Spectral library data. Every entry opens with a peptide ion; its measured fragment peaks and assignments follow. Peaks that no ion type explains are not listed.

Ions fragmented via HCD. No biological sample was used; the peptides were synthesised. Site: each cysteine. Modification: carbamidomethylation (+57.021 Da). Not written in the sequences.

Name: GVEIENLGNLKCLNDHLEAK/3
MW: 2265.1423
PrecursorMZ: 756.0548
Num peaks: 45
129.102 68 a2
147.113 3 y1
157.097 60 b2
215.139 8 int. EI-CO
218.150 15 y2
229.118 2 int. VE
243.134 6 int. EI
258.145 2 a3
286.140 61 b3
347.192 3 y3
371.228 6 a4
399.224 13 b4
460.276 3 y4
500.271 3 a5
528.266 7 b5
550.261 3 y9²⁺
597.335 9 y5
614.315 11 y10²⁺
625.282 3 b6-NH3
642.308 3 b6
661.011 10 y17³⁺
670.854 4 y11²⁺
704.025 38 y18³⁺
727.875 7 y12²⁺
737.047 5 y19³⁺
738.368 6 b7-NH3
747.377 3 y13-H2O²⁺
747.873 5 y13-NH3²⁺
750.051 15 prec-H2O³⁺
750.382 23 prec-NH3³⁺
812.927 18 y14²⁺
826.405 7 y7
861.435 6 y15-NH3²⁺
869.949 54 y15²⁺
925.468 12 y16-H2O²⁺
925.963 15 y16-NH3²⁺
934.470 100 y16²⁺
939.486 3 y8
982.013 3 y17-H2O²⁺
991.012 72 y17²⁺
1025.006 12 b18²⁺
1046.528 12 y18-H2O²⁺
1055.533 67 y18²⁺
1060.530 3 b19²⁺
1099.520 6 y9
Match probability: 99%

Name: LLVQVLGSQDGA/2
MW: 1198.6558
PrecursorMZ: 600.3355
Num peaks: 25
101.071 34 immonium Q
129.066 11 y2-H2O
147.077 52 y2
199.180 75 a2
227.175 100 b2
244.093 41 y3-H2O
255.110 11 int. GSQ-H2O
262.103 14 y3
273.118 7 int. GSQ
301.116 6 int. QDG
326.243 38 b3
327.202 33 int. VQV
331.125 7 int. SQD
341.218 44 int. LVQ
372.153 17 y4-H2O
386.203 9 int. LGSQ
388.144 22 int. GSQD
390.161 8 y4
437.277 13 b4-NH3
440.287 27 int. LVQV
454.302 46 b4
516.204 11 y6-H2O
525.375 8 a5
553.370 34 b5
647.300 11 y7
Match probability: 99%